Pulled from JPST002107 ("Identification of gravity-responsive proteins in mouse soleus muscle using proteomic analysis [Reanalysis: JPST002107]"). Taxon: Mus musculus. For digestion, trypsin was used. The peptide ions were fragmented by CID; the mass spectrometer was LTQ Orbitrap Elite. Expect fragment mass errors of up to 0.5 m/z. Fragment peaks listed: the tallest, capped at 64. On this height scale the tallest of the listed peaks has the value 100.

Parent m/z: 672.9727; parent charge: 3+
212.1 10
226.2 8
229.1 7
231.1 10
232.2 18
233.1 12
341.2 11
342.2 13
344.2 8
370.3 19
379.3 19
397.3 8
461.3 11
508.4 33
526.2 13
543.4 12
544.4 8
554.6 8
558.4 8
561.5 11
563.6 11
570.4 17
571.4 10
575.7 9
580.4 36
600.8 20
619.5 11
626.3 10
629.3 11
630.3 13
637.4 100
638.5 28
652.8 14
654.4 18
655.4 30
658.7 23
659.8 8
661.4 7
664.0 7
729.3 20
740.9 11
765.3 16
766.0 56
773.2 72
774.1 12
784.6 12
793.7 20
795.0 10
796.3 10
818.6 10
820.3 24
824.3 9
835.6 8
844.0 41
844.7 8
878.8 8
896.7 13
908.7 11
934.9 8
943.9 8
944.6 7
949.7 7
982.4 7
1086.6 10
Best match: (carb)-SAETEKEMATMKEEFGR
Match probability: 0.80
Runners-up: n/a
Observed mass: 2015.896 Da
Labelled peaks:
212.1 10 ?
226.2 8 ?
229.1 7 ?
231.1 10 ?
232.2 18 y2
233.1 12 ?
341.2 11 ?
342.2 13 ?
344.2 8 ?
370.3 19 ?
379.3 19 y3
397.3 8 ?
461.3 11 ?
508.4 33 y4
526.2 13 ?
543.4 12 ?
544.4 8 ?
554.6 8 ?
558.4 8 ?
561.5 11 b10^2
563.6 11 ?
570.4 17 ?
571.4 10 ?
575.7 9 ?
580.4 36 ?
600.8 20 ?
619.5 11 ?
626.3 10 ?
629.3 11 ?
630.3 13 ?
637.4 100 y5
638.5 28 y5+i
652.8 14 ?
654.4 18 ?
655.4 30 ?
658.7 23 ?
659.8 8 ?
661.4 7 a6
664.0 7 ?
729.3 20 y12^2
740.9 11 ?
765.3 16 y6
766.0 56 ?
773.2 72 ?
774.1 12 ?
784.6 12 ?
793.7 20 y13^2
795.0 10 ?
796.3 10 ?
818.6 10 b7
820.3 24 b14^2
824.3 9 ?
835.6 8 ?
844.0 41 y14^2
844.7 8 ?
878.8 8 ?
896.7 13 y7
908.7 11 y15^2
934.9 8 ?
943.9 8 y16^2
944.6 7 ?
949.7 7 b8
982.4 7 ?
1086.6 10 ?